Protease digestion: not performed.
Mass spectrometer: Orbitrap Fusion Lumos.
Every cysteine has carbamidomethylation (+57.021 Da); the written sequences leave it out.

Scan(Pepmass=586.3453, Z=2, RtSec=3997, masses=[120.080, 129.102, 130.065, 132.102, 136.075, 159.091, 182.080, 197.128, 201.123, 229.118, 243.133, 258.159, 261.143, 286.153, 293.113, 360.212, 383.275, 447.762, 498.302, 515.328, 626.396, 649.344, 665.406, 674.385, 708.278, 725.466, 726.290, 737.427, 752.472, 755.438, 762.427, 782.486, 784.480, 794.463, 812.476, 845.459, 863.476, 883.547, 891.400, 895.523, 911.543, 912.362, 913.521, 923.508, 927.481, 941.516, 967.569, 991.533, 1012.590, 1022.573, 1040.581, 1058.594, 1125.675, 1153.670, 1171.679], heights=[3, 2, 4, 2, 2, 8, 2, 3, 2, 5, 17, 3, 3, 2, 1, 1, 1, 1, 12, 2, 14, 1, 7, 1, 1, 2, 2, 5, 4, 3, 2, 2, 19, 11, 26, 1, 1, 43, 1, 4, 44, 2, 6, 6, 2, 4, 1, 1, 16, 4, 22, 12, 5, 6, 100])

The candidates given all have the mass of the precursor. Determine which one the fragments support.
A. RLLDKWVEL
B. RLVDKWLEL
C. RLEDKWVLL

Final answer: A, RLLDKWVEL.

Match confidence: 99%
Peak assignments: 132.102 (y1 +L), 261.143 (y2 +E), 360.212 (y3 +V), 674.385 (y5 +KW), 383.275 (b3 +RLL), 498.302 (b4 +D), 626.396 (b5 +K), 812.476 (b6 +W), 911.543 (b7 +V), 1040.581 (b8 +E), 243.133 (y2-H2O), 794.463 (b6-H2O), 447.762 (b7-NH3^2+), 1022.573 (b8-H2O), 784.480 (a6), 883.547 (a7), 1012.590 (a8), 1171.679 (precursor), 159.091 (imm. W)
Probably mixed in: LPHPFGLTQY (2+), giving 182.080 (y1), 649.344 (b6), 762.427 (b7), 863.476 (b8), 991.533 (b9)